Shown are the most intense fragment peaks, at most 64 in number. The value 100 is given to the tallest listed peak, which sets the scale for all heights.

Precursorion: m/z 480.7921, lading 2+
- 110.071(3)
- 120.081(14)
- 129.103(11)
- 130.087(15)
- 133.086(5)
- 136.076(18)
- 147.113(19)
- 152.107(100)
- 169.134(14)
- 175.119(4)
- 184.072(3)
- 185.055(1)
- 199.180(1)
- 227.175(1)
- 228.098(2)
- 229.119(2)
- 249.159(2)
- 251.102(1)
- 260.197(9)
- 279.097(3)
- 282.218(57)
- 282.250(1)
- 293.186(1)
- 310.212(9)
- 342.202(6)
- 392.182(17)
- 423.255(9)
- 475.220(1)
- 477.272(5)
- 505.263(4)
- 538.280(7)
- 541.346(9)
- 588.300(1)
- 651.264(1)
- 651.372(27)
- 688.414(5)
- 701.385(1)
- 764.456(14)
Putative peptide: K[+68.0262]LLDYLK 0.50; alternatively K[+68.0262]IIDYIK 0.50
Neutral mass: 959.570 Da
Annotated peaks under the best match: y(1)-H2O = 129.103, y(1)-NH3 = 130.087, Imm-Y = 136.076, y(1) = 147.113, a(1) = 169.134, internal-LL-CO = 199.180, internal-LL = 227.175, internal-LD = 229.119, internal-DY-CO = 251.102, y(2) = 260.197, internal-DY = 279.097, a(2) = 282.218, b(2)-NH3 = 293.186, b(2) = 310.212, internal-LLD = 342.202, internal-LDY = 392.182, y(3) = 423.255, internal-LLDY = 505.263, y(5) = 651.372, b(5) = 701.385, y(6) = 764.456

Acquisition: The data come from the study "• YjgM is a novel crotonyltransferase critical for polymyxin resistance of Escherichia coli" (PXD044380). Material from Escherichia coli was analysed. Whole-cell protein digested with trypsin; crotonyl-lysine peptides enriched with anti-crotonyl resin; nanoLC on a 15 cm C18 column with a 40 min gradient; NSI Q Exactive Plus MS/MS. Proteins were proteolysed with trypsin. Fragmentation used: HCD.